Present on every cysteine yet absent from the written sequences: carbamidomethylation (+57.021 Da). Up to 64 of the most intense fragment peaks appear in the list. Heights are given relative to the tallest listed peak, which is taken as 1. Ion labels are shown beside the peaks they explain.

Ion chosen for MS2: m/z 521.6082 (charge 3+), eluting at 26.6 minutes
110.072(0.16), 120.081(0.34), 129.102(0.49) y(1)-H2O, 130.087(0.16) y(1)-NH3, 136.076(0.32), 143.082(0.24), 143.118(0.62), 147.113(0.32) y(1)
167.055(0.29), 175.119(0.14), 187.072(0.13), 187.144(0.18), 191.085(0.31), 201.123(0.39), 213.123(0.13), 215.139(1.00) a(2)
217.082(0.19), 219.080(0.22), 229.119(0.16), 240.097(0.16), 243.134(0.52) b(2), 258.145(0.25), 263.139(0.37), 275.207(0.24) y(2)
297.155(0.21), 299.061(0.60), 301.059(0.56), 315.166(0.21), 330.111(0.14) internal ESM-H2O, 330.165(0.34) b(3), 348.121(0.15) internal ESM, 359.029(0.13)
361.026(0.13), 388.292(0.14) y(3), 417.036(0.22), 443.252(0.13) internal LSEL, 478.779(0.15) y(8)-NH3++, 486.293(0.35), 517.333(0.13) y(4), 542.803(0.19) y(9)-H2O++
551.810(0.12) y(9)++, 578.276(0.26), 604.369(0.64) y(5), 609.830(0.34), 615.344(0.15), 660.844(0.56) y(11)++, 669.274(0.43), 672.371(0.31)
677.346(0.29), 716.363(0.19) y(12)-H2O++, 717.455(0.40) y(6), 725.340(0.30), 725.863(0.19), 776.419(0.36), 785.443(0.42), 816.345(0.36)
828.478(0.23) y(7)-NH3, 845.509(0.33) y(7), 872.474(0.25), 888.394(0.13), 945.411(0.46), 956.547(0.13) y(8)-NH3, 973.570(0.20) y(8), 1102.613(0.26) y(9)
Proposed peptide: IESMEQQLSELKK [very strong]
Molecular formula: C66H115N17O24S
Calculated mass: 1561.8022 Da
Error: +0.4 ppm
Intensity explained: 39%
Backbone bonds with an ion: 11 of 12
Protein match: Nucleoprotein TPR (TPR, P12270)
Measured neutral mass: 1561.803 Da

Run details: Organism of origin: Homo sapiens. The sample: run type: fraction series; strain: Hep3B; material: cells; health: hepatocellular carcinoma; method: Q Exactive, data-dependent LC-MS/MS; fraction: fraction 3. Precursor fragmentation: HCD.